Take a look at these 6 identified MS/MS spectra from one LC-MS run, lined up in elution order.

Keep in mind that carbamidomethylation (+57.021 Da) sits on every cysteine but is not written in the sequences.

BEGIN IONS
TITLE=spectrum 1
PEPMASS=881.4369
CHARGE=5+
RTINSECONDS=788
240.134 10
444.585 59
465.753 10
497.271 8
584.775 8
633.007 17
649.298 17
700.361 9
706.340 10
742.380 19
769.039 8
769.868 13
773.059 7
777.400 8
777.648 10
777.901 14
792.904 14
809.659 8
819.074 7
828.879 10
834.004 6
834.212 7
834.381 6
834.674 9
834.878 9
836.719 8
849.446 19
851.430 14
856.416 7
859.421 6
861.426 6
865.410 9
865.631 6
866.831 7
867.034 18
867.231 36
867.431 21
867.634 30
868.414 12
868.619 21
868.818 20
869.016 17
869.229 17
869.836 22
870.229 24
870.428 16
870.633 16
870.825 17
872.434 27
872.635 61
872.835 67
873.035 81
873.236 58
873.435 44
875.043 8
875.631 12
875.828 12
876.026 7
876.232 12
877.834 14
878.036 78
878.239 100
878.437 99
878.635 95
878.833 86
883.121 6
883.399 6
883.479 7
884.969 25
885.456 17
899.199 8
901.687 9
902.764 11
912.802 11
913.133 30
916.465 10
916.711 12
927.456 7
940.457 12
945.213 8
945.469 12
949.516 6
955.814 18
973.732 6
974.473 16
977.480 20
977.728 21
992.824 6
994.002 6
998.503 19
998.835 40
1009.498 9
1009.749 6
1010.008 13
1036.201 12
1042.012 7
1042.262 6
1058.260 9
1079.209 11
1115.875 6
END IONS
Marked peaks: y7++ 465.75; y12++ 742.38; y13++ +T 792.90; y14++ +I 849.45; y15++ +A 884.97; y16+++ +K 633.01; y18+++ +SD 700.36; y24+++ 912.80; y25+++ +E 955.81; y26+++ +Q 998.50; y27+++ +L 1036.20; y28+++ +E 1079.21; b2 +(pyro)-QK 240.13; b4 +EK 497.27; b10++ 584.78; b11++ +E 649.30; b13++ +LQ 769.87; b14++ +E 834.38; b20+++ 769.04; b24+++ 902.76; b25+++ +I 940.46; precursor-H2O^5 877.83; precursor-NH3^5 878.04; b14++ M+1 834.88; precursor-NH3^5 M+1 878.24; precursor-NH3^5 M+2 878.44; precursor-NH3^5 M+3 878.64; y24+++ M+1 913.13; y26+++ M+1 998.84
Ranked matches: {"(pyro)-QKEKEDAQEVELQEGKVHSESDKAITPQAQEELQKQER": "highly likely"}
Modified residues: cyclisation to pyroglutamate on the N-terminus | Protein: A-kinase anchor protein 12 (AKAP12, Q02952) | Position in protein: 1735-1772 | Neutral mass: 4402.148 Da | Order taken from the database: Q1-K2, E3-K4, E5-V10, G15-E20, S21-D22, P27-E31, E32-R38

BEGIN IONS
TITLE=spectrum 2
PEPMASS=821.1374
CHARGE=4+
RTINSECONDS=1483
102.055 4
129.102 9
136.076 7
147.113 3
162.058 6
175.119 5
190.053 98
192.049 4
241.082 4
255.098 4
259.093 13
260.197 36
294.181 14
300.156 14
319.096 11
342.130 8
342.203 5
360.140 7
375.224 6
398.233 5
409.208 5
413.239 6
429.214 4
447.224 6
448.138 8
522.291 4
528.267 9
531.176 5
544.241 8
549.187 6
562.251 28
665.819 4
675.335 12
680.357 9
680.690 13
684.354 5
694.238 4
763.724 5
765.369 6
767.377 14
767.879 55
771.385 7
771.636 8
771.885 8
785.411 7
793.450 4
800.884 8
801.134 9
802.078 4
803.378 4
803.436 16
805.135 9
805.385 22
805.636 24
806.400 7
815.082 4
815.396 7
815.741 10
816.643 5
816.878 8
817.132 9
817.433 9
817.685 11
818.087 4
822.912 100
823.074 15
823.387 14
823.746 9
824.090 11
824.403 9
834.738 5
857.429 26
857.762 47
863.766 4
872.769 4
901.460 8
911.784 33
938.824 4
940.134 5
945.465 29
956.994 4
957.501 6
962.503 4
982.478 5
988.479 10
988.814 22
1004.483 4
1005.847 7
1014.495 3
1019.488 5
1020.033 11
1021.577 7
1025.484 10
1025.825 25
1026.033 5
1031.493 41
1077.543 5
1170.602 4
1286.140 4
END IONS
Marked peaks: y1 +R 175.12; y6++ 398.23; y9 +PYD 1170.60; y10++ +C 665.82; y16++ 1020.03; y16+++ 680.36; y17++ +D 1077.54; y19+++ +SL 785.41; y20+++ +D 823.75; y21+++ +T 857.43; y22+++ +Y 911.78; y23+++ +T 945.47; y24+++ +E 988.48; y25+++ +E 1031.49; b1 +(ac)-M(ox) 190.05; b2 +E 319.10; b3 +E 448.14; b4 +T 549.19; y15-H2O++ 962.50; b2-CH4SO 255.10; b4-H2O 531.18; b5-H2O 694.24; a1 162.06; precursor-CH4SO++++ 805.14; precursor-NH3++++ 816.88; internal DPE 342.13; internal EET 360.14; immonium E 102.06; immonium Y 136.08; y16+++ M+1 680.69; precursor-CH4SO++++ M+1 805.39; precursor-CH4SO++++ M+2 805.64; precursor-NH3++++ M+1 817.13; y21+++ M+1 857.76; y24+++ M+1 988.81
Ranked matches: {"(ac)-M(ox)EETYTDSLDPEKLLQCPYDKNHQIR": "almost certain"}
Modified residues: acetylation on the N-terminus and oxidation on M1 | Protein: Gametocyte-specific factor 1 (GTSF1, Q8WW33) | Position in protein: 1-26 | Neutral mass: 3280.520 Da | Order taken from the database: S8-L9, P11-Q16, P18-D20, K21-I25

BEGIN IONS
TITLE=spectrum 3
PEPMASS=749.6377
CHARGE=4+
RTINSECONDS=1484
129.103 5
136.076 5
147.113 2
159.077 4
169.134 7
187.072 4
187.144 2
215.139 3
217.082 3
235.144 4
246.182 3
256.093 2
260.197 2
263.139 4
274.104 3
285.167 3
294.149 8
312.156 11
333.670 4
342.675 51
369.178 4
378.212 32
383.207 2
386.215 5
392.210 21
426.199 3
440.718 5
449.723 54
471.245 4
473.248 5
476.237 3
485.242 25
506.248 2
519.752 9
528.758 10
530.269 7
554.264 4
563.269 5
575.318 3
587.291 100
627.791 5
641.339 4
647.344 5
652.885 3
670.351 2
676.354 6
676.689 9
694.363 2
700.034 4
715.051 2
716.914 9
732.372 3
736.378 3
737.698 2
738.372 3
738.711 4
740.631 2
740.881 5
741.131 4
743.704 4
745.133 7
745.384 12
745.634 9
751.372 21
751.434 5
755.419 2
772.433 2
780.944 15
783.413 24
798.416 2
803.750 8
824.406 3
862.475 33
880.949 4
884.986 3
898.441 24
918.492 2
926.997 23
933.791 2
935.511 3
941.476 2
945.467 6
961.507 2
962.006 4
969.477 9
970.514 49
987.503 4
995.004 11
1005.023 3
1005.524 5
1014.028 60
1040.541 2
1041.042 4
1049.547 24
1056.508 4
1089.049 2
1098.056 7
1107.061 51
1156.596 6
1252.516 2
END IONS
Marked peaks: y1 +K 147.11; y2 +L 260.20; y10++ 652.89; y11++ +Q 716.91; y12++ +Q 780.94; y13++ +Y 862.48; y13+++ 575.32; y14++ +E 927.00; y15++ +S 970.51; y15+++ 647.34; y16++ +S 1014.03; y16+++ 676.35; y17++ +A 1049.55; y17+++ 700.03; y18++ +D 1107.06; y18+++ 738.37; y19++ +V 1156.60; y20+++ +P 803.75; b2 +RQ 285.17; b3 +T 386.22; b4 +S 473.25; b5 +G 530.27; b6 +G 587.29; b6++ 294.15; b7++ +P 342.68; b8 +V 783.41; b8++ 392.21; b9 +D 898.44; b9++ 449.72; b10 +A 969.48; b10++ 485.24; b11 +S 1056.51; b11++ 528.76; y1-H2O 129.10; y12-NH3++ 772.43; y15-H2O++ 961.51; y15-NH3++ 962.01; y16-H2O++ 1005.02; y16-NH3++ 1005.52; y17-H2O++ 1040.54; y17-NH3++ 1041.04; y18-H2O++ 1098.06; b7-H2O++ 333.67; b8-H2O++ 383.21; b9-H2O++ 440.72; b10-H2O++ 476.24; b11-H2O++ 519.75; b12-H2O++ 563.27; b13-H2O++ 627.79; a8 755.42; a10 941.48; precursor-H2O++++ 745.13; precursor-NH3++++ 745.38; internal AS 159.08; internal DA 187.07; internal SE 217.08; internal DAS-H2O 256.09; internal DAS 274.10; internal PVD 312.16; internal GPVD 369.18; immonium Y 136.08; y16+++ M+1 676.69; y18+++ M+1 738.71; precursor-NH3++++ M+1 745.63
Ranked matches: {"RQTSGGPVDASSEYQQELERELFKLK": "almost certain"}
Modified residues: none | Protein: ATP synthase peripheral stalk subunit F6, mitochondrial (ATP5PF, P18859) | Position in protein: 54-79 | Neutral mass: 2994.522 Da | Order taken from the database: R1-Q2, E17-K24

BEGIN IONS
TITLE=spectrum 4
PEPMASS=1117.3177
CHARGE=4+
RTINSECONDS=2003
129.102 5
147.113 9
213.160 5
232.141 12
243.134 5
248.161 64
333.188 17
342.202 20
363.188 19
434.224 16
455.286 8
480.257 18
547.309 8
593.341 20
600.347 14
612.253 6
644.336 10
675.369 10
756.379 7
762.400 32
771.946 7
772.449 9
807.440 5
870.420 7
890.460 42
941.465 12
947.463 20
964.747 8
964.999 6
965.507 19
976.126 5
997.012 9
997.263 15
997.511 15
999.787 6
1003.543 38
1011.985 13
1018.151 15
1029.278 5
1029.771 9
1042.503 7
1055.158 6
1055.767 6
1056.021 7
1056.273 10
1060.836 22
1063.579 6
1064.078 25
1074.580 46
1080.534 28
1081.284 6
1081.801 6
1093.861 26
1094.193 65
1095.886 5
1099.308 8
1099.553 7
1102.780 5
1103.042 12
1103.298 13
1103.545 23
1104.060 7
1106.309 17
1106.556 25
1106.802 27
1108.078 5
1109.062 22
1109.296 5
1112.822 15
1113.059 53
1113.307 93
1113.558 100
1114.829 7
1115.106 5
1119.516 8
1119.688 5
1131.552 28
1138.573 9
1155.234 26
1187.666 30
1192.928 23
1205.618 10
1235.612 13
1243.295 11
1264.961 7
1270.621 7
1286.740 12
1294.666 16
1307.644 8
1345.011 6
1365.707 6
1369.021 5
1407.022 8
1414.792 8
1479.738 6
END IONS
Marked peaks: y1 +K 147.11; y2 +T 248.16; y3 +D 363.19; y4 +A 434.22; y5 +L 547.31; y6 +Q 675.37; y7 +S 762.40; y8 +Q 890.46; y9 +L 1003.54; y10 +A 1074.58; y11 +L 1187.67; y12 +V 1286.74; y13 +Q 1414.79; y14++ +K 771.95; b5 612.25; b25+++ 1018.15; b26+++ +Q 1060.84; b27+++ +V 1093.86; b28+++ +L 1131.55; b29+++ +A 1155.23; b30+++ +L 1192.93; b31+++ +Q 1235.61; b34+++ +SQL 1345.01; b36+++ +AD 1407.02; y1-H2O 129.10; precursor-NH3++++ 1113.06; y14++ M+1 772.45; b27+++ M+1 1094.19; precursor-NH3++++ M+1 1113.31; precursor-NH3++++ M+2 1113.56
Ranked matches: {"(pyro)-QLEEEKNSLQEQQEEEEEARKNLEKQVLALQSQLADTK": "highly likely"}
Modified residues: cyclisation to pyroglutamate on the N-terminus | Protein: Myosin-10 (MYH10, P35580) | Position in protein: 1340-1377 | Neutral mass: 4465.242 Da | Order taken from the database: Q1-E5, K6-E24

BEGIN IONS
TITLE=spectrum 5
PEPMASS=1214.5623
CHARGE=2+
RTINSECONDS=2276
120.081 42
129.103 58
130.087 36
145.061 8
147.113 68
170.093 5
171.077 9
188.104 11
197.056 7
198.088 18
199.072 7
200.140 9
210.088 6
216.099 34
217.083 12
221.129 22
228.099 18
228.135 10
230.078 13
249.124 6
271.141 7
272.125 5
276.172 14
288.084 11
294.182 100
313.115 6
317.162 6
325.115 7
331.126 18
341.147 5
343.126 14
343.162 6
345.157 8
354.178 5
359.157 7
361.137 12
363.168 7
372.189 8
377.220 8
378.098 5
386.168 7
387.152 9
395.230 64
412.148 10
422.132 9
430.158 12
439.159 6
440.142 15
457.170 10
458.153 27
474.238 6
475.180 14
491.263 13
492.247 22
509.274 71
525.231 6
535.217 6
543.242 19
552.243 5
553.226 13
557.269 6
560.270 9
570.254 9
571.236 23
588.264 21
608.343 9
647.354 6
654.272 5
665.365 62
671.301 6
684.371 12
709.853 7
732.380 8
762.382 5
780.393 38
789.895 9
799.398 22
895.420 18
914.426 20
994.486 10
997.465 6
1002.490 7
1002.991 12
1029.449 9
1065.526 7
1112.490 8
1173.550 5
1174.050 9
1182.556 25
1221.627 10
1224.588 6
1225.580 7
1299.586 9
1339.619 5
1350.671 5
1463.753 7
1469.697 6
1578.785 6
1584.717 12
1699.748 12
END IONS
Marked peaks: y1 +K 147.11; y2 +F 294.18; y3 +T 395.23; y4 +N 509.27; y5 +V 608.34; y6 +G 665.37; y7 +D 780.39; y8 +D 895.42; y9 +V 994.49; y10 +A 1065.53; y11 +R 1221.63; y12 +E 1350.67; y13 +I 1463.75; y13++ 732.38; y14 +D 1578.79; y14++ 789.90; b2 +GS 145.06; b4 +TD 361.14; b5 +N 475.18; b6 +L 588.26; y1-H2O 129.10; y1-NH3 130.09; y2-H2O 276.17; y3-H2O 377.22; y4-H2O 491.26; y4-NH3 492.25; y6-H2O 647.35; y7-H2O 762.38; b3-H2O 228.10; b4-H2O 343.13; b5-H2O 457.17; b5-NH3 458.15; b6-H2O 570.25; b6-NH3 571.24; b7-CH4SO 671.30; b12-CH4SO 1299.59; b14-CH4SO 1469.70; b15-CH4SO 1584.72; b16-CH4SO 1699.75; a6 560.27; precursor-CH4SO++ 1182.56; internal NT-CO 188.10; internal NT-H2O 198.09; internal TD-H2O 199.07; internal NL-CO 200.14; internal NT 216.10; internal TD 217.08; internal TF-CO 221.13; internal NL 228.14; internal DN 230.08; internal TF 249.12; internal GVN 271.14; internal DGV 272.13; internal DDG 288.08; internal TDN-H2O 313.12; internal TDN 331.13; internal DNL 343.16; internal NTF-H2O 345.16; internal NTF 363.17; internal GVNT 372.19; internal M(ox)DD 378.10; internal DGVN 386.17; internal VDDG 387.15; immonium F 120.08
Ranked matches: {"GSTDNLM(ox)DDIERAVDDGVNTFK": "almost certain"}
Modified residues: oxidation on M7 | Protein: T-complex protein 1 subunit theta (CCT8, P50990) | Position in protein: 379-400 | Neutral mass: 2427.110 Da | Order taken from the database: G1-S2, T3-D4, M7-D8

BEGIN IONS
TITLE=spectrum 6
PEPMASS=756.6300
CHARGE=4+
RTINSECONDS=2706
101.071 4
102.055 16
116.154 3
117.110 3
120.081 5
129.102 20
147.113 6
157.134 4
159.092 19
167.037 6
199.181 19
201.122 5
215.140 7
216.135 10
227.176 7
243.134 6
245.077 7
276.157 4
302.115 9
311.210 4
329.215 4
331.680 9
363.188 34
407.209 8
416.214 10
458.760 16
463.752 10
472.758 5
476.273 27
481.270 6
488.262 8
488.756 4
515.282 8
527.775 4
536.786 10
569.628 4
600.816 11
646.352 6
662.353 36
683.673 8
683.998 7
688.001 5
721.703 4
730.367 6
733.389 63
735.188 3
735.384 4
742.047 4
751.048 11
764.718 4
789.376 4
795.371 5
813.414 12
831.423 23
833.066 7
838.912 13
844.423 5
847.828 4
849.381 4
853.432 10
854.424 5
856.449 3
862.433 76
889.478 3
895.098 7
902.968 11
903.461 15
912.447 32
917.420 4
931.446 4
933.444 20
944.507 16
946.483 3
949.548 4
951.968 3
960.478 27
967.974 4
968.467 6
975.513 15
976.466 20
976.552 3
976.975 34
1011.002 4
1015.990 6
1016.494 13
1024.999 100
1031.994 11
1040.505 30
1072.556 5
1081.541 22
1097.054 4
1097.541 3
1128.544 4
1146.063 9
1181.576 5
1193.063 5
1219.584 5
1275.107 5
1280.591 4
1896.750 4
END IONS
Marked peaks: y1 +K 147.11; y2 +E 276.16; y3 +S 363.19; y4 +I 476.27; y5 +W 662.35; y5++ 331.68; y6 +A 733.39; y7 +E 862.43; y8 +I 975.51; y8++ 488.26; y10 +DE 1219.58; y14++ 838.91; y15++ +F 912.45; y17++ +QQ 1040.51; y18++ +L 1097.05; b2 +SK 216.14; b3 +L 329.22; b5 +GE 515.28; b7 +SQ 730.37; b8 +T 831.42; b8++ 416.21; b9 +L 944.51; b9++ 472.76; b10 +Q 1072.56; b10++ 536.79; b11++ +Q 600.82; b15++ 853.43; b16++ +V 902.97; b17++ +D 960.48; b18++ +E 1025.00; b18+++ 683.67; b19++ +I 1081.54; b20++ +E 1146.06; b21++ +A 1181.58; y1-H2O 129.10; y7-H2O 844.42; y17-NH3++ 1031.99; b3-H2O 311.21; b8-H2O 813.41; b8-H2O++ 407.21; b9-H2O++ 463.75; b17-NH3++ 951.97; b18-H2O++ 1015.99; b18-NH3++ 1016.49; internal IS 201.12; internal TL 215.14; internal EI 243.13; internal DE 245.08; immonium Q 101.07; immonium E 102.06; immonium F 120.08; immonium W 159.09
Ranked matches: {"SKLGESQTLQQFSRDVDEIEAWISEK": "almost certain"}
Modified residues: none | Protein: Spectrin alpha chain, non-erythrocytic 1 (SPTAN1, Q13813) | Position in protein: 1545-1570 | Neutral mass: 3022.491 Da | Order taken from the database: S1-K2, G4-E5, S6-Q7, S13-D15

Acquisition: Biological source: Homo sapiens. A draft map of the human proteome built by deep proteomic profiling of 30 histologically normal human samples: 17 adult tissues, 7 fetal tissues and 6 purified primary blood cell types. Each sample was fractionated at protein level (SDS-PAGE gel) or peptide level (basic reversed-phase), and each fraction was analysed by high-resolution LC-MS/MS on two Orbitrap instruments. Conditions of this sample: clinical group: histologically normal; time: fetal; material: ovary; extract: basic reversed-phase peptide fractionation; method: basic reversed-phase fractionation, LTQ Orbitrap Velos; fraction: 11. The protease here was trypsin. MS2 fragmentation method: HCD.